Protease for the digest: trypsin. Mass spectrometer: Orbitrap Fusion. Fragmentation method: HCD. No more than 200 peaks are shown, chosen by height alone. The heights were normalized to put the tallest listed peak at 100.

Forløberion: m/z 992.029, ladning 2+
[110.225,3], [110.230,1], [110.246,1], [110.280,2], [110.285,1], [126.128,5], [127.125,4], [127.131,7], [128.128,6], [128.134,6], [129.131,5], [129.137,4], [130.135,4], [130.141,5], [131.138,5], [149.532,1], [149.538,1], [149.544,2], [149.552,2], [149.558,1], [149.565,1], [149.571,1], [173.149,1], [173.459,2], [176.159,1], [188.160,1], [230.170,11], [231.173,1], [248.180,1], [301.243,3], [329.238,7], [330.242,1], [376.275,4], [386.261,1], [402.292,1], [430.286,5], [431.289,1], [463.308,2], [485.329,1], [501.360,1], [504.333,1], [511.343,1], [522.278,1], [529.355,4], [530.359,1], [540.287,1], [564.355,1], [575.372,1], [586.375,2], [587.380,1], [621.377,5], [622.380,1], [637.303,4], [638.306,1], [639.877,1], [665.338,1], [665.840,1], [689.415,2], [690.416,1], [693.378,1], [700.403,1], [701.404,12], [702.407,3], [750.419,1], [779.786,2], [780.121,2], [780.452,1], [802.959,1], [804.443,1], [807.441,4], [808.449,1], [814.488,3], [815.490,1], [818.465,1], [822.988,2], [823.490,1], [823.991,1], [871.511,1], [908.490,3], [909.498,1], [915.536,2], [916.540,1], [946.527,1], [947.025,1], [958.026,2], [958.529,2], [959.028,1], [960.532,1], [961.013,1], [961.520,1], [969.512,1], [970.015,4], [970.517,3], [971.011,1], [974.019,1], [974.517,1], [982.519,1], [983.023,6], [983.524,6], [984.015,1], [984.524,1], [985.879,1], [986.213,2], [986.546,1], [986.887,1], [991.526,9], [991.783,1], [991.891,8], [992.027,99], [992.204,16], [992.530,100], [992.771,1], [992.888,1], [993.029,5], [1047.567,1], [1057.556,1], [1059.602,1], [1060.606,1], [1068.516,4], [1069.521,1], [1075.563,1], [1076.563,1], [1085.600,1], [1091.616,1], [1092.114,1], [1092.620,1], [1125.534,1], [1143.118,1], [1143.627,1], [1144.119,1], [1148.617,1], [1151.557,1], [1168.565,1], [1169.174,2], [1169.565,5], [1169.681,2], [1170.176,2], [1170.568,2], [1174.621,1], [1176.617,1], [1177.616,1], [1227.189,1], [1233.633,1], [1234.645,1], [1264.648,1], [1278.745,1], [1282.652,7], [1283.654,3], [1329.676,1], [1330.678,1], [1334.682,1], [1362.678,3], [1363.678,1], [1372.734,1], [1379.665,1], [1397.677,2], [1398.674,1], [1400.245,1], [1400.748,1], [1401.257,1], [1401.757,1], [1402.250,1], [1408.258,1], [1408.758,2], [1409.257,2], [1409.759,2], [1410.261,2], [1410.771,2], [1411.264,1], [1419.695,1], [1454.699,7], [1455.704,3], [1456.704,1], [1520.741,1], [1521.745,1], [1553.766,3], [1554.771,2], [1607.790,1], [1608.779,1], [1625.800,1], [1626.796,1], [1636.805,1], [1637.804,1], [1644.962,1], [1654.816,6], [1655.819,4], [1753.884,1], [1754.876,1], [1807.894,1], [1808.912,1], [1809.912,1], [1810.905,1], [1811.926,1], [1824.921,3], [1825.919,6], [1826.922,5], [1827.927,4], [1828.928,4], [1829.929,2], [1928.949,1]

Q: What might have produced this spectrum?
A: {"[TMT6plex]-VTVGDITC[Carbamidomethyl]TGEGTSK[TMT6plex]": 0.99}

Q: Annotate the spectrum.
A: 992.530 [precursor++ 13C] | 992.027 [precursor++] | 701.404 [b5] | 230.170 [cleaved tag] | 127.131 [reporter] | 1282.652 [y10] | 329.238 [b1] | 1454.699 [y12] | 983.524 [precursor-H2O++ 13C] | 128.134 [reporter] | 983.023 [precursor-H2O++] | 128.128 [reporter] | 1654.816 [y14] | 126.128 [reporter] | 621.377 [y4] | 430.286 [b2] | 1169.565 [y9] | 129.131 [reporter] | 993.029 [precursor++ 13C2] | 131.138 [reporter] | 130.141 [reporter] | 127.125 [reporter] | 129.137 [reporter] | 130.135 [reporter] | 529.355 [b3] | 1655.819 [y14 13C] | 807.441 [y6] | 1068.516 [y8] | 376.275 [y1] | 1455.704 [y12 13C] | 301.243 [a1] | 814.488 [b6] | 908.490 [y7] | 1283.654 [y10 13C] | 702.407 [b5 13C] | 1362.678 [b11] | 1553.766 [y13] | 463.308 [y2] | 915.536 [b7] | 1170.568 [y9 13C] | 586.375 [b4] | 1554.771 [y13 13C] | 1397.677 [y11] | 501.360 [a3] | 1363.678 [b11 13C] | 1069.521 [y8 13C] | 564.355 [y3] | 750.419 [y5] | 909.498 [y7 13C] | 1176.617 [b9] | 1398.674 [y11 13C] | 1075.563 [b8] | 808.449 [y6 13C] | 815.490 [b6 13C] | 1419.695 [b12] | 511.343 [b3-H2O] | 1520.741 [b13] | 916.540 [b7 13C] | 1607.790 [b14] | 622.380 [y4 13C] | 1264.648 [y10-H2O] | 1233.633 [b10] | 1076.563 [b8 13C] | 1636.805 [y14-H2O] | 330.242 [b1 13C] | 1334.682 [a11] | 530.359 [b3 13C] | 1047.567 [a8] | 1057.556 [b8-H2O] | 402.292 [a2] | 1177.616 [b9 13C] | 431.289 [b2 13C] | 231.173 [cleaved tag 13C] | 1151.557 [y9-H2O] | 1234.645 [b10 13C] | 1379.665 [y11-H2O] | 1521.745 [b13 13C] | 1637.804 [y14-H2O 13C] | 587.380 [b4 13C] | 1148.617 [a9] | 1456.704 [y12 13C2]

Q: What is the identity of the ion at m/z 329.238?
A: m/z 329.238 = b1; the first residue (V), charge 1+.

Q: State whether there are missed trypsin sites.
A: No, none.